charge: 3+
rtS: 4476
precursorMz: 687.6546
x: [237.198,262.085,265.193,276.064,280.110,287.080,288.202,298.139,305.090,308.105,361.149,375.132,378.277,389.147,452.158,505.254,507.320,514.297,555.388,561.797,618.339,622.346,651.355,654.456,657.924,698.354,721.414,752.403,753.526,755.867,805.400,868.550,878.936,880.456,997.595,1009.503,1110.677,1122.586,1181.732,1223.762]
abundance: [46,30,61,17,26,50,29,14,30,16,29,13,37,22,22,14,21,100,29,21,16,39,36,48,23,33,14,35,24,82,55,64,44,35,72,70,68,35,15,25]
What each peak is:
276.06: DC(+57.02) internal
280.11: C(+57.02)F-CO internal
287.08: b2-H2O
288.20: y2
305.09: b2
308.11: C(+57.02)F internal
375.13: VDC(+57.02) internal
389.15: DC(+57.02)L internal
452.16: b3
505.25: y8²⁺
514.30: y4
561.80: y9²⁺
618.34: y10²⁺
651.36: y5
698.35: y11²⁺
752.40: y6
755.87: y12²⁺
805.40: y13²⁺
878.94: y14²⁺
880.46: y7
1009.50: y8
1122.59: y9
Best candidate: (+43.01)-TC(+57.02)FVDC(+57.02)LIEQTHPEIR
P(correct): 99%
Modified residues: carbamylation on the N-terminus, carbamidomethylation on C2 and carbamidomethylation on C6
Monoisotopic mass: 2059.9455 Da
Matched intensity: 55%
Cleavages seen: 12 of 15
Protein: 116 kDa U5 small nuclear ribonucleoprotein component (EFTUD2, Q15029)
Protein positions: 143-158
Measured neutral mass: 2059.942 Da

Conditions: Material from Homo sapiens was analysed. Experimental condition: strain: BT-474; material: cultured breast cancer cells; extract: full proteome, hydrophilic strong anion exchange fractionation; fraction: 14. Peptides were generated by digestion with trypsin. The method of fragmentation was HCD.